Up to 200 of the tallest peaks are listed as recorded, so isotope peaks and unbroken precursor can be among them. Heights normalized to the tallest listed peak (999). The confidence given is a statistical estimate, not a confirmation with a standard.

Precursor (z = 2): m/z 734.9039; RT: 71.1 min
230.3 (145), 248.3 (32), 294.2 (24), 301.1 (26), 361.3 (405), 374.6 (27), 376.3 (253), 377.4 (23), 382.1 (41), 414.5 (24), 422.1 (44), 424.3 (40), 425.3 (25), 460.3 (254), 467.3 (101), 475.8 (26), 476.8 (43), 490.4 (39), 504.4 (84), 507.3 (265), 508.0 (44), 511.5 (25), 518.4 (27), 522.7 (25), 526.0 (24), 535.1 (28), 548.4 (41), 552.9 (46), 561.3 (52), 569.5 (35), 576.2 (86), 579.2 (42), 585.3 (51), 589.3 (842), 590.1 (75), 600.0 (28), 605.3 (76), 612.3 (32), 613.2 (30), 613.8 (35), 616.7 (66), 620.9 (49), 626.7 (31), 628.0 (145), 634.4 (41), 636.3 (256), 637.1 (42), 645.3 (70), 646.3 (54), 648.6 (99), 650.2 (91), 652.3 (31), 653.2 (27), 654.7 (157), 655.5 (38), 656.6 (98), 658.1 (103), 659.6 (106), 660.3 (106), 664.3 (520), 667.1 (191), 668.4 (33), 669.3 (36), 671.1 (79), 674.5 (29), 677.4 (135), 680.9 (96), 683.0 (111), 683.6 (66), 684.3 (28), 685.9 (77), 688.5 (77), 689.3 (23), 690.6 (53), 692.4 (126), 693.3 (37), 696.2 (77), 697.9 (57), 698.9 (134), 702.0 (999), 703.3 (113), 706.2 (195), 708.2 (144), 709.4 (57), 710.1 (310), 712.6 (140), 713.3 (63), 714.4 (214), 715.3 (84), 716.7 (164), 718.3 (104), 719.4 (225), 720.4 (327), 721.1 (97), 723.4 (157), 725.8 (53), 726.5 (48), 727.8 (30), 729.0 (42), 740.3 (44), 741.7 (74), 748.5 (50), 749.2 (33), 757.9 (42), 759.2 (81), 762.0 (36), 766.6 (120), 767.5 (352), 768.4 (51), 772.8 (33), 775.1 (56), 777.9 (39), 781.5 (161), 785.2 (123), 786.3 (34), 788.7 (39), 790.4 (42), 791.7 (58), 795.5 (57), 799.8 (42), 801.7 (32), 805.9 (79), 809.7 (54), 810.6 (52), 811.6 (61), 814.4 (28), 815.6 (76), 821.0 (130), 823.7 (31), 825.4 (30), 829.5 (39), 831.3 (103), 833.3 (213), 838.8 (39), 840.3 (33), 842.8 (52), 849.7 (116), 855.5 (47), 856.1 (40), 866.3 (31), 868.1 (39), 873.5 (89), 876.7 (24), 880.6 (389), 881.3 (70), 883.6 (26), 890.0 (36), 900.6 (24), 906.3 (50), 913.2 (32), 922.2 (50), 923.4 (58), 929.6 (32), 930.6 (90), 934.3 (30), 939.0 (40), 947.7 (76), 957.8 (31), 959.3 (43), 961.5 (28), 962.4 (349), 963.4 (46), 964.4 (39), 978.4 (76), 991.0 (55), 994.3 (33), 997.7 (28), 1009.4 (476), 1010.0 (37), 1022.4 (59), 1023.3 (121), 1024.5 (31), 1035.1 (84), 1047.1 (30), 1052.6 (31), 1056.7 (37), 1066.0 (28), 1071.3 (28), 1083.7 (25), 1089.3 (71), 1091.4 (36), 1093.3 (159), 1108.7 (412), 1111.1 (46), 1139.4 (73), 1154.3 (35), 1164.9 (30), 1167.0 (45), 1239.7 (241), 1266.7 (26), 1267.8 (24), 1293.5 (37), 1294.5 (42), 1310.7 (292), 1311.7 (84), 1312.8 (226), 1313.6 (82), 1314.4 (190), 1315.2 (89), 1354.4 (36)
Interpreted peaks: 376.3: y1 +K(tmt), 507.3: y2 +M, 636.3: y3 +E, 767.5: y4 +M, 880.6: y5 +I, 1009.4: y6 +E, 1108.7: y7 +V, 361.3: b1 +(tmt)-M, 460.3: b2 +V, 589.3: b3 +E, 962.4: b6 +IME, 377.4: y1 isotope, 768.4: y4 isotope, 963.4: b6 isotope
Possible sequences:
* (tmt)-MVEIMEMK(tmt) (confidence 99%)
Modified residues: a TMT 6/10/11-plex tag on the N-terminus and a TMT 6/10/11-plex tag on K8
Calculated monoisotopic mass: 1467.7905 Da
Error: +1.9 ppm
Bonds covered: 7 of 7
Termini: one end was not made by the enzyme

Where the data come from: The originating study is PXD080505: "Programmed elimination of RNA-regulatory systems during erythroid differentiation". Organisms in this study: Homo sapiens and Mus musculus. Experimental condition: material: sorted blood reticulocytes; method: TMT multiplexed, SPS-MS3 with FAIMS; fraction: BPRP fraction 10. Protease for the digest: trypsin. The peptide ions were fragmented by CID. Fragment m/z values are accurate only to about 0.5.